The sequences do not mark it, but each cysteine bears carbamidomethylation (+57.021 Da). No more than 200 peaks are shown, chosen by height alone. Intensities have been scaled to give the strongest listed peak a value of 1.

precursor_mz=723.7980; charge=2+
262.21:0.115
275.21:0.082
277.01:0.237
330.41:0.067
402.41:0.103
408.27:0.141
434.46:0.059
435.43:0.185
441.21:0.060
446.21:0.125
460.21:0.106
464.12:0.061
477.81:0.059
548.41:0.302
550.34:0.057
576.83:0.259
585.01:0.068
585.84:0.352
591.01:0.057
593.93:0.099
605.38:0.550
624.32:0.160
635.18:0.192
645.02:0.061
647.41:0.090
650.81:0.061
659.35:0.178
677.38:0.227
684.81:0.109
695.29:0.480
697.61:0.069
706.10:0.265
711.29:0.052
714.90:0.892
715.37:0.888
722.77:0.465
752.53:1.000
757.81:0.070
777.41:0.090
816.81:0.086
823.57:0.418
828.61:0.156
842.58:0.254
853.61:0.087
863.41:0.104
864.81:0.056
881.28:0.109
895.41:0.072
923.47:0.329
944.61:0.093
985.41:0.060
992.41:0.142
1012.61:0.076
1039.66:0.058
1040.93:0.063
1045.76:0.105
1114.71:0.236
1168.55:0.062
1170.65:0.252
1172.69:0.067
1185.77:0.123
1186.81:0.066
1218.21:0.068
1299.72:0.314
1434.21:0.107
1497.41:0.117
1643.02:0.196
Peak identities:
- 752.53: y7
- 714.90: p-H2O++
- 605.38: y6
- 695.29: b6
- 823.57: y8
- 585.84: y11++
- 1299.72: y12
- 548.41: y5
- 842.58: b7
- 1170.65: y11
- 1114.71: b10
- 677.38: b6-H2O
- 624.32: b5
- 408.27: b3
- 1185.77: b11
- 262.21: y2
- 1186.81: b11 iso1
- 1168.55: b11-NH3
- 1039.66: y10
Proposed peptide: FEMDTAFGSQADK
Conf.: 99%
Other contenders: none
Modifications: none; Formula: C62H91N15O23S; Theoretical neutral mass: 1445.6133 Da; Share of listed intensity explained: 49%; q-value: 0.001; Source protein: Alginate export domain-containing protein (dnl_54760, A0A975GJJ1); Protein positions: 78-90; Species: Desulfonema limicola; Measured neutral mass: 1445.581 Da; Residues the ladder does not order: D4-T5, S9-Q10, D12-K13

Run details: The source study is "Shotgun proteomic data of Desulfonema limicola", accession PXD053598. This one is from Desulfonema limicola str. Jadebusen. Proteogenomic study of substrate-dependent catabolic and regulatory networks in the sulfate-reducing family Desulfobacteraceae. This dataset covers shotgun proteomes (soluble fraction) of Desulfonema limicola grown anaerobically with different organic substrates, here butyrate and a fatty acid mix, in biological replicates. Sample details: strain: Jadebusen; material: cells; extract: whole-cell urea/thiourea lysate, tryptic in-solution digest (shotgun). The proteins had been digested by trypsin. MS instrument: Bruker Daltonics amaZon series. Fragment m/z values are accurate only to about 0.5.